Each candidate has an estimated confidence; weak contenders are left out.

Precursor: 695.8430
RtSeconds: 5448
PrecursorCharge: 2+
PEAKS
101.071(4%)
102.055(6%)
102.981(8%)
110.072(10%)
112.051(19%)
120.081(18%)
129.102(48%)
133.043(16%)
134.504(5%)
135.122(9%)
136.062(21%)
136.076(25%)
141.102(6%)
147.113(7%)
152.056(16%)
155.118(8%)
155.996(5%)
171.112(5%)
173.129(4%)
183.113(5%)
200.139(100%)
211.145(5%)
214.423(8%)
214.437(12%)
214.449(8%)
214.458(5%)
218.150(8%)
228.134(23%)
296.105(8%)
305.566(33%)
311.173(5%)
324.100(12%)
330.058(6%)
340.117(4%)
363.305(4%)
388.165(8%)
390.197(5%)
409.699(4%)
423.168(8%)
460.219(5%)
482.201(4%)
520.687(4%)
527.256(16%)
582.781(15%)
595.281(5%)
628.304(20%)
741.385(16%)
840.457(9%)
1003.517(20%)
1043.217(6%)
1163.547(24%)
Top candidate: NIC(cam)YVITHGDAK
P(correct): 0.99
Runners-up: nothing close
Elemental formula: C60H95N17O19S; Share of listed intensity explained: 58%; Backbone bonds with an ion: 9 of 11; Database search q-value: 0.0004; Residues whose order the peaks leave open: N1-I2, G9-D10
Peak assignments:
| m/z | ion |
|---|---|
| 147.11 | y1 |
| 218.15 | y2 |
| 390.20 | y4 |
| 527.26 | y5 |
| 628.30 | y6 |
| 741.39 | y7 |
| 840.46 | y8 |
| 1003.52 | y9 |
| 1163.55 | y10 |
| 228.13 | b2 |
| 388.17 | b3 |
| 129.10 | y1-H2O |
| 200.14 | a2 |
| 296.11 | int(C(cam)Y-CO) |
| 324.10 | int(C(cam)Y) |
| 423.17 | int(C(cam)YV) |
| 110.07 | imm. H |
| 133.04 | imm. C(cam) |
| 136.08 | imm. Y |

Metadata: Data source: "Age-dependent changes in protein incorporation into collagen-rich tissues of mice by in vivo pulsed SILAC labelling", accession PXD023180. The sample under study is from Mus musculus. Recorded for this sample: treatment: pulsed SILAC heavy lysine diet. The protease here was trypsin. Fragmentation type: HCD.